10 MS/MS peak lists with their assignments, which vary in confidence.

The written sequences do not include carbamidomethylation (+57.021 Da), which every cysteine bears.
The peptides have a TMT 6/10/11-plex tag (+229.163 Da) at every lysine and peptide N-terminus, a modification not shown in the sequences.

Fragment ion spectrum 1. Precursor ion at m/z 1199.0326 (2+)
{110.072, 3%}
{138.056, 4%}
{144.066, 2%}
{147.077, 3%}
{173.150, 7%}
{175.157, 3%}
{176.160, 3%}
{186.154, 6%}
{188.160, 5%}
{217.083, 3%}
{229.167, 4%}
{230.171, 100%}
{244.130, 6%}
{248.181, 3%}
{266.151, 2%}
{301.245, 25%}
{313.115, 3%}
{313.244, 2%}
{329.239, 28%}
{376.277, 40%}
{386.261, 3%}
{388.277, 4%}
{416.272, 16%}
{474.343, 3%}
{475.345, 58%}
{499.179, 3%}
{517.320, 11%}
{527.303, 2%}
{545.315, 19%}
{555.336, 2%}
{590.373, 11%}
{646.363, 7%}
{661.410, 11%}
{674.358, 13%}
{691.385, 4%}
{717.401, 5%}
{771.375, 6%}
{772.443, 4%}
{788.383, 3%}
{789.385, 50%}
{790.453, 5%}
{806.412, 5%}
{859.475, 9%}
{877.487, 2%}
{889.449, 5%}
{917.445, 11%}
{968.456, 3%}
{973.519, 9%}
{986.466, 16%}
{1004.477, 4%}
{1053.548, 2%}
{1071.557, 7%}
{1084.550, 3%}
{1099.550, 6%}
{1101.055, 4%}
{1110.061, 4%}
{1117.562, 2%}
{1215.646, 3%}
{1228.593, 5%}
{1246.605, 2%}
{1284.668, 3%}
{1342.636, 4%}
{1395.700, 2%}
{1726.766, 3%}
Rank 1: VSEEDQS(+79.97)LENS(+79.97)EADVK
Match confidence: confident
Next best: -
Precursor error: +2.8 ppm
Measured neutral mass: 2396.051 Da
Matched peaks:
217.083	internal SE
230.171	cleaved tag
301.245	a1
329.239	b1
376.277	y1
388.277	a2
416.272	b2
475.345	y2
517.320	a3
527.303	b3-H2O
545.315	b3
590.373	y3
646.363	a4
661.410	y4
674.358	b4
771.375	b5-H2O
772.443	y5-H2O
789.385	b5
790.453	y5
859.475	y6-H3PO4
889.449	a6
917.445	b6
973.519	y7-H3PO4
986.466	b7-H3PO4
1099.550	b8-H3PO4
1215.646	y9-H3PO4
1228.593	b9-H3PO4
1342.636	b10-H3PO4

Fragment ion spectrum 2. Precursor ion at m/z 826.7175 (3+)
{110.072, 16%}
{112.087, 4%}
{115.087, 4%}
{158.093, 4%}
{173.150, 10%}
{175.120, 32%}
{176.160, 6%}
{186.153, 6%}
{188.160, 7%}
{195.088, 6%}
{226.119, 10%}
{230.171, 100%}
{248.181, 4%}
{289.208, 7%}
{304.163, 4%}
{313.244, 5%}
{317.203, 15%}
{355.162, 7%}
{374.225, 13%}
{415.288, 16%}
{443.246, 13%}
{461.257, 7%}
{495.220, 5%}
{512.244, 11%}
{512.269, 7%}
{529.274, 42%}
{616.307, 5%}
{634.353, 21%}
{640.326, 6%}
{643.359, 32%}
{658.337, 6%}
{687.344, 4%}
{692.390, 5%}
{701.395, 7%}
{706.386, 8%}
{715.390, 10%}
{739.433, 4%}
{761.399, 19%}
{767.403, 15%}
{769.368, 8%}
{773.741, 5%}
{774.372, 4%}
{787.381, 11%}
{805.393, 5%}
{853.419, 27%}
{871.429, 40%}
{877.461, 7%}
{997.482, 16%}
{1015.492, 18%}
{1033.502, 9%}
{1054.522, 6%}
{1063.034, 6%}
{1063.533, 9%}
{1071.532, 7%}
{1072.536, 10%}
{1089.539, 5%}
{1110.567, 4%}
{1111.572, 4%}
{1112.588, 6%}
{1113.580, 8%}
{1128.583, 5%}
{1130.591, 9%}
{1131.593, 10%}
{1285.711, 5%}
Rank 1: SGSS(+79.97)QELDGKPS(+79.97)ASPQER
Match confidence: likely
Next best: SGS(+79.97)SQELDGKPS(+79.97)ASPQER, unlikely
The fragments leave the site open.
Measured neutral mass: 2477.131 Da
Matched peaks for the first candidate:
112.087	imm(R-NH3)
158.093	y1-NH3
175.120	y1
230.171	cleaved tag
289.208	a1
304.163	y2
317.203	b1
355.162	internal PQE
374.225	b2
443.246	b3-H2O
461.257	b3
512.244	y4-NH3
529.274	y4
616.307	y5
634.353	y10-H3PO4 2+
658.337	b5-H3PO4
687.344	y6
715.390	b10-H3PO4 2+
787.381	b6-H3PO4
853.419	y8-H3PO4
1015.492	b8-H3PO4

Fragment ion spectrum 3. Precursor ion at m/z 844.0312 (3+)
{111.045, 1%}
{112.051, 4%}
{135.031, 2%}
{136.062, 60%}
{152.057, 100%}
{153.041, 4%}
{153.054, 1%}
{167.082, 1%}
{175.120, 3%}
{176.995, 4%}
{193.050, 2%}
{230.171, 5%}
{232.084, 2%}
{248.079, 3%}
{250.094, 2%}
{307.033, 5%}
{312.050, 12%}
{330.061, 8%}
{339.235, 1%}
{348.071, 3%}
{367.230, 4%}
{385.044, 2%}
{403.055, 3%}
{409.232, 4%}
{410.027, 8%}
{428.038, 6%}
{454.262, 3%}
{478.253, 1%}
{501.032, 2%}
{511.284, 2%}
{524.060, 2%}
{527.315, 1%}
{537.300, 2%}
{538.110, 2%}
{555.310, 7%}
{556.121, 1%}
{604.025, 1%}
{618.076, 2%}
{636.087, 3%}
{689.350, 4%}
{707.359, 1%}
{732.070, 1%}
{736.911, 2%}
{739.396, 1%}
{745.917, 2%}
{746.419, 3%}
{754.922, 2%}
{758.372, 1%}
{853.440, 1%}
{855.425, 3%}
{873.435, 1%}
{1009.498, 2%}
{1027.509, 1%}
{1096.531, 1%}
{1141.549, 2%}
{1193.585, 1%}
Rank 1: unidentified
Measured neutral mass: 2529.072 Da

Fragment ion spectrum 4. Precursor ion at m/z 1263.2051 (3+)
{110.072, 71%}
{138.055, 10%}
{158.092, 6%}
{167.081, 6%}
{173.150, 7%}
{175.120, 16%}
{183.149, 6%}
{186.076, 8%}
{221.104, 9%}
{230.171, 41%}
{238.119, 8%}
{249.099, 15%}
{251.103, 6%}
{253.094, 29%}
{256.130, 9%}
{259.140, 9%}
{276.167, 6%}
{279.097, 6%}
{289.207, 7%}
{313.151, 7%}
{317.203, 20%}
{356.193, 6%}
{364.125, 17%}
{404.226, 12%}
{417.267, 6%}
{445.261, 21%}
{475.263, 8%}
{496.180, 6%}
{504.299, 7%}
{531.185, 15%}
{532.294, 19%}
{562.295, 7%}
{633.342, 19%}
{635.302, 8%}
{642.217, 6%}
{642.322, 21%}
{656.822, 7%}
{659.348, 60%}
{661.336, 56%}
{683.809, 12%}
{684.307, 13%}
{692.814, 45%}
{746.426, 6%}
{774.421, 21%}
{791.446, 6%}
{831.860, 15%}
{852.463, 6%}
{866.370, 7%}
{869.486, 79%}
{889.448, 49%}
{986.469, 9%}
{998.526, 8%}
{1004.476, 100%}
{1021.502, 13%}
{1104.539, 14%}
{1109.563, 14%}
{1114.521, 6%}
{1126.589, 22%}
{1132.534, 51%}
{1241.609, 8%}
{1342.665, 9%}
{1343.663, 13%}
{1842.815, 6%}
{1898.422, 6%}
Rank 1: SQSELDDQHDYDS(+79.97)VASDEDTDQEPLPSAGATR
Match confidence: probable
Next best: SQSELDDQHDYDSVAS(+79.97)DEDTDQEPLPSAGATR, unlikely
The fragments leave the site open.
Precursor error: +2.1 ppm
Measured neutral mass: 3786.593 Da
Matched peaks for the first candidate:
110.072	imm(H)
158.092	y1-NH3
175.120	y1
230.171	cleaved tag
238.119	internal PSA-H2O
251.103	internal DY-CO
253.094	internal HD
256.130	internal PSA
259.140	y2-NH3
276.167	y2
279.097	internal DY
289.207	a1
313.151	internal PSAG
317.203	b1
404.226	y4
417.267	a2
445.261	b2
475.263	y5
496.180	internal DDQH
504.299	a3
531.185	internal HDYD
532.294	b3
562.295	y6
633.342	a4
635.302	b9 2+
642.322	y7-NH3
659.348	y7
661.336	b4
683.809	b10-H2O 2+
684.307	b10-NH3 2+
692.814	b10 2+
746.426	a5
774.421	b5
831.860	b12 2+
852.463	y9-NH3
866.370	b13-H3PO4 2+
869.486	y9
889.448	b6
986.469	b7-H2O
998.526	y10
1004.476	b7
1104.539	a8
1109.563	y11-NH3
1114.521	b8-H2O
1126.589	y11
1132.534	b8
1241.609	y12
1342.665	y13
1343.663	y13 13C
1842.815	y18-NH3

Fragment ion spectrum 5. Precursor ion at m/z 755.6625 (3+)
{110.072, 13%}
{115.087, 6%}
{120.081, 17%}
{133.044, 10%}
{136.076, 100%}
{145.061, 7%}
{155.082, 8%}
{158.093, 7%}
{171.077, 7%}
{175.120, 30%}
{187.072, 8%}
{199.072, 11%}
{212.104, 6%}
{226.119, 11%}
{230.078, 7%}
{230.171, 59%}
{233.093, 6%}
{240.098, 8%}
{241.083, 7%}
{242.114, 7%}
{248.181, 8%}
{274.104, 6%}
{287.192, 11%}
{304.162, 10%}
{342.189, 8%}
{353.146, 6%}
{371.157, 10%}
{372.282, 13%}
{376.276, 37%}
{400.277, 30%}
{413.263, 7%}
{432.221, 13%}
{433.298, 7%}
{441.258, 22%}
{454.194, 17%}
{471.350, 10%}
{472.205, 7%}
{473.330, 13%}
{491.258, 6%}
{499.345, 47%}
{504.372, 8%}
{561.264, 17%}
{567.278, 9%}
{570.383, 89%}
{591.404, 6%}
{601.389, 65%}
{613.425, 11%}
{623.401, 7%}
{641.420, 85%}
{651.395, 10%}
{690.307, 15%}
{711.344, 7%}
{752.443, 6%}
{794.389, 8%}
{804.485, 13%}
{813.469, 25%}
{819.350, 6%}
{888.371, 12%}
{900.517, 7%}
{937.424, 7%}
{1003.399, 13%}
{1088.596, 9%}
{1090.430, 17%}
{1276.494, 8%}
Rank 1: GLVAAYSGESDS(+79.97)EEEQER
Match confidence: probable
Next best: -
Precursor error: -1.2 ppm
Measured neutral mass: 2263.966 Da
Matched peaks:
136.076	imm(Y)
145.061	internal SG
158.093	y1-NH3
175.120	y1
187.072	internal GE
230.171	cleaved tag
274.104	internal SGE
287.192	b1
304.162	y2
372.282	a2
400.277	b2
432.221	y3
471.350	a3
499.345	b3
561.264	y4
570.383	b4
613.425	a5
641.420	b5
690.307	y5
804.485	b6
819.350	y6
888.371	y7-H3PO4
1003.399	y8-H3PO4
1090.430	y9-H3PO4
1276.494	y11-H3PO4

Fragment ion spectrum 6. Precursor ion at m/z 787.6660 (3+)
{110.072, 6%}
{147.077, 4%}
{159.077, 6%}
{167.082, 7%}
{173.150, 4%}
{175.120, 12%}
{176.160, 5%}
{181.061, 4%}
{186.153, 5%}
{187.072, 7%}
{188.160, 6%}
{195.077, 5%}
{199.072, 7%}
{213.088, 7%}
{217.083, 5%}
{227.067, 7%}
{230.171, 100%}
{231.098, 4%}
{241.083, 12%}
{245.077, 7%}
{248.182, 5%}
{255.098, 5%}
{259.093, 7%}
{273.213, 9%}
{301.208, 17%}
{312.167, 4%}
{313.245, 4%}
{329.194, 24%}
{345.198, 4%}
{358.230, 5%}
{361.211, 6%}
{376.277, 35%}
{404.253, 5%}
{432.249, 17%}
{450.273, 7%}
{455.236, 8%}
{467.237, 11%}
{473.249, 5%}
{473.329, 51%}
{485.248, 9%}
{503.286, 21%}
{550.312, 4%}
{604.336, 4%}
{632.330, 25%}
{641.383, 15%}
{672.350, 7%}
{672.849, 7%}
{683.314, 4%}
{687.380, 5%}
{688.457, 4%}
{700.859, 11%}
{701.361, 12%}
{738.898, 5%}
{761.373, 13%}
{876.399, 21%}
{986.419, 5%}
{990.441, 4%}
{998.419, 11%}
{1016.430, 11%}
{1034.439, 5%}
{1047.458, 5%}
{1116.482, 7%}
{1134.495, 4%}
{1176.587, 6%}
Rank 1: AMAEEDNGSIGEETDSS(+79.97)PGR
Match confidence: likely
Next best: AMAEEDNGSIGEETDS(+79.97)SPGR, unlikely; AMAEEDNGSIGEET(+79.97)DSSPGR, unlikely
The fragments leave the site open.
Measured neutral mass: 2359.976 Da
Matched peaks for the first candidate:
175.120	y1
230.171	cleaved tag
273.213	a1
301.208	b1
312.167	y3-NH3
329.194	y3
404.253	a2
432.249	b2
485.248	y5-H3PO4
503.286	b3
604.336	a4
632.330	b4
761.373	b5
876.399	b6
990.441	b7
1016.430	y10-H3PO4
1047.458	b8
1116.482	b9-H2O
1134.495	b9

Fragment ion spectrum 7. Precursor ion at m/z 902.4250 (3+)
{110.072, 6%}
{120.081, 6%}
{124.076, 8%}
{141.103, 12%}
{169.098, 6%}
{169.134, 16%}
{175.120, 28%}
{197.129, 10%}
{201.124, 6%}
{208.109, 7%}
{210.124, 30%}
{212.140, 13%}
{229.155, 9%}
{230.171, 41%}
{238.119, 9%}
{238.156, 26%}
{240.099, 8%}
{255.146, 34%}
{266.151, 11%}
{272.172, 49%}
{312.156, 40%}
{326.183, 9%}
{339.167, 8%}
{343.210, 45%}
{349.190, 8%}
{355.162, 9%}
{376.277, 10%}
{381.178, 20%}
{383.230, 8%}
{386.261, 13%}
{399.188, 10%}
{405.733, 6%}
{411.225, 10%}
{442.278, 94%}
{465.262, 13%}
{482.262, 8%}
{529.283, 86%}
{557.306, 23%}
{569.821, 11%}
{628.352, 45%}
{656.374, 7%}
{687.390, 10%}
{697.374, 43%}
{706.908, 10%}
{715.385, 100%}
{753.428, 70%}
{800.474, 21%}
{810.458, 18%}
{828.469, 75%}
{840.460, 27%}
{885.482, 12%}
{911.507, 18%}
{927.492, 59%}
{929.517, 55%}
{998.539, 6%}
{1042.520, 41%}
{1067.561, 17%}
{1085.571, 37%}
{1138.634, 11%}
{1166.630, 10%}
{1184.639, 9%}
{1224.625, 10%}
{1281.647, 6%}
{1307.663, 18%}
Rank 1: PSDVSLTSS(+79.97)VTS(+79.97)LDSSPVDVAPR
Match confidence: unlikely
Next best: PSDVSLTSSVT(+79.97)S(+79.97)LDSSPVDVAPR, unlikely; PSDVSLTS(+79.97)SVTS(+79.97)LDSSPVDVAPR, unlikely; PSDVSLTSS(+79.97)VT(+79.97)SLDSSPVDVAPR, unlikely
The fragments leave the site open.
Measured neutral mass: 2704.253 Da
Matched peaks for the first candidate:
141.103	internal AP-CO
169.098	internal AP
169.134	internal PV-CO
175.120	y1
197.129	internal PV
201.124	internal SL
230.171	cleaved tag
255.146	y2-NH3
272.172	y2
312.156	internal PVD
326.183	y3-NH3
343.210	y3
386.261	a2
399.188	internal SPVD
411.225	internal PVDV
442.278	y4
482.262	internal PVDVA
529.283	b3
557.306	y5
628.352	b4
656.374	y6
687.390	a5
697.374	b5-H2O
715.385	b5
753.428	y7
800.474	a6
810.458	b6-H2O
828.469	b6
840.460	y8
911.507	b7-H2O
927.492	y9
929.517	b7
998.539	b8-H2O
1042.520	y10
1085.571	b9-H3PO4
1184.639	b10-H3PO4
1224.625	y12-H3PO4

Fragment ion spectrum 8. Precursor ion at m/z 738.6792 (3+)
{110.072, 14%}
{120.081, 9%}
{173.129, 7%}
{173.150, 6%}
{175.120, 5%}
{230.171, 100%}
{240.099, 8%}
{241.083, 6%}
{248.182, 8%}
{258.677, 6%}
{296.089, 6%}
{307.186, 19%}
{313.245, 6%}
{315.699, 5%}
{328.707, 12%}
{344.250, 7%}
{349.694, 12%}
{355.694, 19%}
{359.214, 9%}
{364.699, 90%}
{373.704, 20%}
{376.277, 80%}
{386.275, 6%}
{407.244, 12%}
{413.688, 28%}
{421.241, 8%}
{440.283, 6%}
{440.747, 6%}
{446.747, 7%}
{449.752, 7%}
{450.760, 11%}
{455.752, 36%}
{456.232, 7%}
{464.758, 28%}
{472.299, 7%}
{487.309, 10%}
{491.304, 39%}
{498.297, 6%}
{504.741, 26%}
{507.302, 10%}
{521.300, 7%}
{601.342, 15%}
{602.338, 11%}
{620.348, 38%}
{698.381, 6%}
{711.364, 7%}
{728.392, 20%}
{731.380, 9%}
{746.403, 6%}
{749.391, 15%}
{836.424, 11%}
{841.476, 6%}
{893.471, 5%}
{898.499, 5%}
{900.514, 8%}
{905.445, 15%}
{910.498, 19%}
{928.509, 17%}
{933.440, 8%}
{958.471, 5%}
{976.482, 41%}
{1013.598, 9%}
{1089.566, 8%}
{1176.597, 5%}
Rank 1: unidentified
Measured neutral mass: 2213.016 Da

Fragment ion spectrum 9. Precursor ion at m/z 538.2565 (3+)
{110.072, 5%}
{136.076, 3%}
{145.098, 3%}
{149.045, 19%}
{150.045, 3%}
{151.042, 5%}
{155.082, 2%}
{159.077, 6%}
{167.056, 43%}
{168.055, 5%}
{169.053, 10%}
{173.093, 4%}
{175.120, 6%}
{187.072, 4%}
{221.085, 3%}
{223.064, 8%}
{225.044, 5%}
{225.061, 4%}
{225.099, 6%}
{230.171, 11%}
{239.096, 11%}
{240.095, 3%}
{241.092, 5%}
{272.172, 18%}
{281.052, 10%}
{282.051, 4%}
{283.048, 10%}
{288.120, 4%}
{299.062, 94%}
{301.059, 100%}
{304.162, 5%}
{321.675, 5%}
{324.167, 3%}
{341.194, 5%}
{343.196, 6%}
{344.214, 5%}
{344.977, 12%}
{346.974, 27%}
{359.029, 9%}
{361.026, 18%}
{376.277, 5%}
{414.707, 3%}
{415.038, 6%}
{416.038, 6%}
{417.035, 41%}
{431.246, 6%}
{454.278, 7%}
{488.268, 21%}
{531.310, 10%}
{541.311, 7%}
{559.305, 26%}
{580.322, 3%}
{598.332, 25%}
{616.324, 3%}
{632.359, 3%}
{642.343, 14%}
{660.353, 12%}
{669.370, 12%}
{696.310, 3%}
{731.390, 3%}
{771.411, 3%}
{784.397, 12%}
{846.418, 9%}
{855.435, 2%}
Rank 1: NSGATADAGSIS(+79.97)PR
Match confidence: confident
Next best: -
Precursor error: +1.2 ppm
Measured neutral mass: 1611.748 Da
Matched peaks:
175.120	y1
230.171	cleaved tag
272.172	y2
288.120	internal TAD
341.194	y3-H3PO4
344.214	b1
431.246	b2
454.278	y4-H3PO4
488.268	b3
531.310	a4
559.305	b4
598.332	y6-H3PO4
632.359	a5
642.343	b5-H2O
660.353	b5
669.370	y7-H3PO4
696.310	y6
731.390	b6
784.397	y8-H3PO4
846.418	b7
855.435	y9-H3PO4

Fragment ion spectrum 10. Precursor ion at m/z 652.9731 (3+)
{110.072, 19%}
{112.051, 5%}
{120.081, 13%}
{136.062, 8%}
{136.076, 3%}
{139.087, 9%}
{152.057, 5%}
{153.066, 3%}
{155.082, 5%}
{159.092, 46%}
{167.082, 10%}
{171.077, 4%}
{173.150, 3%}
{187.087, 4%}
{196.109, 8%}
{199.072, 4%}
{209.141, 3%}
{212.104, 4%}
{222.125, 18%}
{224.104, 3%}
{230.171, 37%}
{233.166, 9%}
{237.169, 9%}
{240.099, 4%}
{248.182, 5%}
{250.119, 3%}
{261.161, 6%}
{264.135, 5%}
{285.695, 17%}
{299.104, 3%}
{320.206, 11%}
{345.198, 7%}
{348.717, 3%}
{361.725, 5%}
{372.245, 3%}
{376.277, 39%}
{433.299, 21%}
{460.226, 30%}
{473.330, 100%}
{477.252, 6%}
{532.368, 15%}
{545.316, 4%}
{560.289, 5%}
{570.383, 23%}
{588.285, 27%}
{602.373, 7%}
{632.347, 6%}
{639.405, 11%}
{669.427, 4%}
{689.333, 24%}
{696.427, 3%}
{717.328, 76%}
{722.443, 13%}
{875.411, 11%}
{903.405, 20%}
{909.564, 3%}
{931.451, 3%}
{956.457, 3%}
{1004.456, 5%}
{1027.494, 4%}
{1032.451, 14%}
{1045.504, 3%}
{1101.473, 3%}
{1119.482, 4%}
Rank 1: DDQEWESTS(+79.97)PPK
Match confidence: confident
Next best: -
Precursor error: +2.8 ppm
Measured neutral mass: 1955.897 Da
Matched peaks:
159.092	imm(W)
230.171	cleaved tag
237.169	y2 2+
285.695	y3 2+
320.206	y4-H3PO4 2+
345.198	b1
376.277	y1
460.226	b2
473.330	y2
560.289	a3
570.383	y3
588.285	b3
639.405	y4-H3PO4
689.333	a4
717.328	b4
875.411	a5
903.405	b5
1004.456	a6
1032.451	b6
1101.473	b7-H2O
1119.482	b7

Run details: Origin (species): Mus musculus.